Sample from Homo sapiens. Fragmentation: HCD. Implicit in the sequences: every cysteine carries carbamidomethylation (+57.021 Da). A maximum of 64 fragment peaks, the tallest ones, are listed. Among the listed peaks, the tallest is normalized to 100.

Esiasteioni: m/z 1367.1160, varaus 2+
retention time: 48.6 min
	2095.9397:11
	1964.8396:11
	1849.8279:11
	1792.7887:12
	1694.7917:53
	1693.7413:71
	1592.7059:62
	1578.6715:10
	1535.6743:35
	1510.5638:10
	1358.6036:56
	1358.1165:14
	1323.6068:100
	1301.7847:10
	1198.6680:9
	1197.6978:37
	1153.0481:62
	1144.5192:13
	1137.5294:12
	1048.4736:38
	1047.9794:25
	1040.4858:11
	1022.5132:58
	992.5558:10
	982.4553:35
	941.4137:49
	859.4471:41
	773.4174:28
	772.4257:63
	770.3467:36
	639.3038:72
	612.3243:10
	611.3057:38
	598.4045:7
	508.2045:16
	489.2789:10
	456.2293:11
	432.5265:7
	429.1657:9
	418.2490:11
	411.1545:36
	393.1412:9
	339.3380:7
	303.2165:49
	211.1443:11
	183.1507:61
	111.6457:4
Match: (-17.03)-QESTPIMNGVTGPDGEDYSPWADRK
P(correct): 99%
Mods: cyclisation to pyroglutamate on the N-terminus | Formula: C117H173N31O43S | Mass error: +5.5 ppm | Share of listed intensity explained: 84% | Source protein: BAR/IMD domain-containing adapter protein 2 (BAIAP2, Q9UQB8) | Location: 293-317 | Protein's organism: Homo sapiens
Peak identities: int. PI-CO at 183.1507 | int. PI at 211.1443 | y2 at 303.2165 | b4-H2O at 411.1545 | y3 at 418.2490 | b4 at 429.1657 | int. PIMN at 456.2293 | y4 at 489.2789 | b5-H2O at 508.2045 | a6 at 611.3057 | int. PIMNGV at 612.3243 | b6 at 639.3038 | b7 at 770.3467 | y6 at 772.4257 | y7 at 859.4471 | b9 at 941.4137 | y18²⁺ at 982.4553 | y8 at 1022.5132 | b10 at 1040.4858 | y19²⁺ at 1047.9794 | y19²⁺ isotope at 1048.4736 | y9 at 1137.5294 | y21-NH3²⁺ at 1144.5192 | y21²⁺ at 1153.0481 | y11 at 1323.6068 | p-H2O²⁺ at 1358.1165 | p-NH3²⁺ at 1358.6036 | y13 at 1535.6743 | b16-H2O at 1578.6715 | y14 at 1592.7059 | y15 at 1693.7413 | y16 at 1792.7887 | y17 at 1849.8279